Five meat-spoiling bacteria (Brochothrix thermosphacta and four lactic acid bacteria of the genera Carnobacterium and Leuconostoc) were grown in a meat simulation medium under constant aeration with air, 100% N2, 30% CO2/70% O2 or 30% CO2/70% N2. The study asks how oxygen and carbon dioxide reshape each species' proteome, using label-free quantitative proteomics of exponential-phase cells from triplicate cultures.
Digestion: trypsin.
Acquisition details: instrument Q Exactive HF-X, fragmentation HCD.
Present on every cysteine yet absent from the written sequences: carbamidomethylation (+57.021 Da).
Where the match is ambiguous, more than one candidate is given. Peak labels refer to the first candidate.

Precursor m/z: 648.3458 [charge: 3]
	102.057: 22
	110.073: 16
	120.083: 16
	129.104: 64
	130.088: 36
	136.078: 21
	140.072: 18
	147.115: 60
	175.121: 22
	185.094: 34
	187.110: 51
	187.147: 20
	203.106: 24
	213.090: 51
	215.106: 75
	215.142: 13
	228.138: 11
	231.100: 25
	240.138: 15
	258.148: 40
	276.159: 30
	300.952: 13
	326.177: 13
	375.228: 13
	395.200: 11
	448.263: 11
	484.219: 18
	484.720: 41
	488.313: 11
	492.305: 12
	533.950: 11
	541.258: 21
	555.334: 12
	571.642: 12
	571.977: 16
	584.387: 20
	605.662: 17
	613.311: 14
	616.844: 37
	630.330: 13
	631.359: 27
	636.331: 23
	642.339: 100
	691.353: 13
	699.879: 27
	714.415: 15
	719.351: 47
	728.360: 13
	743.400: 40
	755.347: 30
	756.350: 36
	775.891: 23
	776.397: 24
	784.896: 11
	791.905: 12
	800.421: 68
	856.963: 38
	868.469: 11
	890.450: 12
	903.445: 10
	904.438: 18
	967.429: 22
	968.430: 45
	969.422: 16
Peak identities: 147.115 is y_1 +K, 276.159 is y_2 +E, 375.228 is y_3 +V, 488.313 is y_4 +I, 714.415 is y_6 +PE, 492.305 is y_8²⁺ +RL, 631.359 is y_10²⁺ +YD, 699.879 is y_11²⁺ +H, 743.400 is y_12²⁺ +S, 800.421 is y_13²⁺ +N, 533.950 is y_13³⁺, 856.963 is y_14²⁺ +I, 571.642 is y_14³⁺, 231.100 is b_2 +ET, 728.360 is b_12²⁺, 784.896 is b_13²⁺ +I, 129.104 is y_1-H2O, 130.088 is y_1-NH3, 258.148 is y_2-H2O, 791.905 is y_13-NH3²⁺, 213.090 is b_2-H2O, 326.177 is b_3-H2O, 719.351 is b_12-H2O²⁺, 775.891 is b_13-H2O²⁺, 776.397 is b_13-NH3²⁺, 890.450 is b_15-NH3²⁺, 102.057 is a_1, 203.106 is a_2, 642.339 is precursor-H2O³⁺, 187.147 is int. TI-CO, 215.142 is int. TI, 228.138 is int. IN, 110.073 is imm. H, 136.078 is imm. Y, 571.977 is y_14³⁺ iso1
Peptide: ETINSHYDRLPEIVEK - 99%
Formula: C85H135N23O29
Calculated monoisotopic mass: 1941.9796 Da
Precursor mass error: +18.5 ppm
Bond coverage: 11 of 15
Organism: Carnobacterium maltaromaticum